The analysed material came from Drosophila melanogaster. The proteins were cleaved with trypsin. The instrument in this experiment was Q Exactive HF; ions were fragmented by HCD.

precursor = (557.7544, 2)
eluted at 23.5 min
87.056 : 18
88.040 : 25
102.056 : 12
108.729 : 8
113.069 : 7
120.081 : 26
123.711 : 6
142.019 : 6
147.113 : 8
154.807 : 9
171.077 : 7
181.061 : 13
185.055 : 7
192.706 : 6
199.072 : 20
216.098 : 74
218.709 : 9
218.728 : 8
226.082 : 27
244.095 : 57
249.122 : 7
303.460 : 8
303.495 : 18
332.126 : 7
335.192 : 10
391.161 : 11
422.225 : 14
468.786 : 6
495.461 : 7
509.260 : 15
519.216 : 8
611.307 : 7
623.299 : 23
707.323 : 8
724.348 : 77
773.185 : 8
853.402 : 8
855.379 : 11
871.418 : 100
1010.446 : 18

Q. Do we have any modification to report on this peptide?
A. Nope.

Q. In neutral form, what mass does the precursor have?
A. The value is 1113.494 Da, the product of (m/z − 1.00728) and 2.

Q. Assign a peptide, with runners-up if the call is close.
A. NEFTNSSTSK [99%]

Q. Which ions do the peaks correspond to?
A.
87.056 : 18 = a1
88.040 : 25 = ?
102.056 : 12 = imm(E)
108.729 : 8 = ?
113.069 : 7 = ?
120.081 : 26 = imm(F)
123.711 : 6 = ?
142.019 : 6 = ?
147.113 : 8 = y1
154.807 : 9 = ?
171.077 : 7 = ?
181.061 : 13 = ?
185.055 : 7 = ?
192.706 : 6 = ?
199.072 : 20 = ?
216.098 : 74 = a2
218.709 : 9 = ?
218.728 : 8 = ?
226.082 : 27 = b2-H2O
244.095 : 57 = b2
249.122 : 7 = internal-FT
303.460 : 8 = ?
303.495 : 18 = ?
332.126 : 7 = ?
335.192 : 10 = y3
391.161 : 11 = b3
422.225 : 14 = y4
468.786 : 6 = ?
495.461 : 7 = ?
509.260 : 15 = y5
519.216 : 8 = ?
611.307 : 7 = ?
623.299 : 23 = y6
707.323 : 8 = y7-NH3
724.348 : 77 = y7
773.185 : 8 = ?
853.402 : 8 = y8-H2O
855.379 : 11 = ?
871.418 : 100 = y8
1010.446 : 18 = ?